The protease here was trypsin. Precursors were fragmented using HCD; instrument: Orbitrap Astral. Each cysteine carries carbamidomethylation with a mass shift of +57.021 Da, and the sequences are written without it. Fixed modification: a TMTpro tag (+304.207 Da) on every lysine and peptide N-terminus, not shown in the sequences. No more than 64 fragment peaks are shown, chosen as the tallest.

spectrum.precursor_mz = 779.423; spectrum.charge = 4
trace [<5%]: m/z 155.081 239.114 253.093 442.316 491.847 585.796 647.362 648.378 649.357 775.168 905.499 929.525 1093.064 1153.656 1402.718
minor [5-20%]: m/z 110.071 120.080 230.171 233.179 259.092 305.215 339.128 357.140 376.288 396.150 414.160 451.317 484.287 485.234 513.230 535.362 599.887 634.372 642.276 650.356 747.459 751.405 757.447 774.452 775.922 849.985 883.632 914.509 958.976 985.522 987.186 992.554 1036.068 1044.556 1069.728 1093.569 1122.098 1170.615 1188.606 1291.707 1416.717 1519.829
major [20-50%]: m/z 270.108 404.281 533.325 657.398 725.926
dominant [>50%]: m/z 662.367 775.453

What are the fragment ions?
110.07 = Imm-H; 120.08 = Imm-F; 155.08 = internal PG; 239.11 = internal TH; 253.09 = internal HD; 259.09 = internal EE; 270.11 = internal PGD; 305.22 = whole tag; 357.14 = internal PGDS; 376.29 = a_1; 404.28 = b_1; 414.16 = internal PGDSG; 442.32 = y_2²⁺; 451.32 = y_1; 484.29 = y_7³⁺; 491.85 = y_3²⁺; 513.23 = internal PGDSGV; 533.33 = b_2; 535.36 = y_4²⁺; 599.89 = y_5²⁺; 634.37 = a_3; 657.40 = y_6²⁺; 662.37 = b_3; 725.93 = y_7²⁺; 747.46 = a_4; 757.45 = b_4-H2O; 775.17 = precursor-NH3⁴⁺; 775.45 = b_4; 849.99 = y_9²⁺; 883.63 = y_2; 905.50 = y_10-H2O²⁺; 914.51 = y_10²⁺; 929.53 = b_6; 958.98 = b_15²⁺; 992.55 = y_12²⁺; 1036.07 = y_13²⁺; 1044.56 = b_7; 1069.73 = y_4; 1093.57 = y_14²⁺; 1122.10 = y_15²⁺; 1170.62 = y_16²⁺; 1188.61 = b_9; 1416.72 = b_11

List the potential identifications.
VEELPGDSGVEFTHDESVKK
Estimated probability: 0.99

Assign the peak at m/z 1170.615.
m/z 1170.615 is identified as y_16²⁺, representing the last 16 residues (PGDSGVEFTHDESVKK), charge 2+.

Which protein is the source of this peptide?
F-box only protein 2 (FBXO2, Q9UK22), residues 148 to 167.

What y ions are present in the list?
y1, y2, y3, y4, y5, y6, y7, y9, y10, y12, y13, y14, y15 and y16.

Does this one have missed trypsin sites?
1, C-terminal to K19.